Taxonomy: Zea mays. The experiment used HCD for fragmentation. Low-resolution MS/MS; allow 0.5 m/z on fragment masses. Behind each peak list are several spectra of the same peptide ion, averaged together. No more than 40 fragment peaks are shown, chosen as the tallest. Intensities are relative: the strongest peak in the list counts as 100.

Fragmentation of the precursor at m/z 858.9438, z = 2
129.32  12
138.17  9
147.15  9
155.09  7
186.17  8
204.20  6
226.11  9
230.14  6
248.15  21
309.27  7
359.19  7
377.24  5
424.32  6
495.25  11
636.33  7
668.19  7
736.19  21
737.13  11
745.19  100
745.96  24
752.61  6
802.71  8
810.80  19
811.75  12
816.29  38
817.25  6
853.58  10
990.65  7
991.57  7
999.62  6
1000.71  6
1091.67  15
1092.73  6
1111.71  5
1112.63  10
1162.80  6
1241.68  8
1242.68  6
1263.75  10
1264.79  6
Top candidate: LDPGATATHTYVLETK - 99%
Modified residues: none
Formula: C76H121N19O26
Calculated monoisotopic mass: 1715.8730 Da
Stretches of unproven order: P3-G4, Y11-L13
Identified fragments:
147.15 y1
248.15 y2
377.24 y3
752.61 y6
853.58 y7
990.65 y8
1091.67 y9
1162.80 y10
1263.75 y11
668.19 y12 2+
745.19 y14 2+
802.71 y15 2+
129.32 y1-H2O
230.14 y2-H2O
359.19 y3-H2O
736.19 y14-H2O 2+
309.27 b3-NH3
1092.73 y9 isotope
1264.79 y11 isotope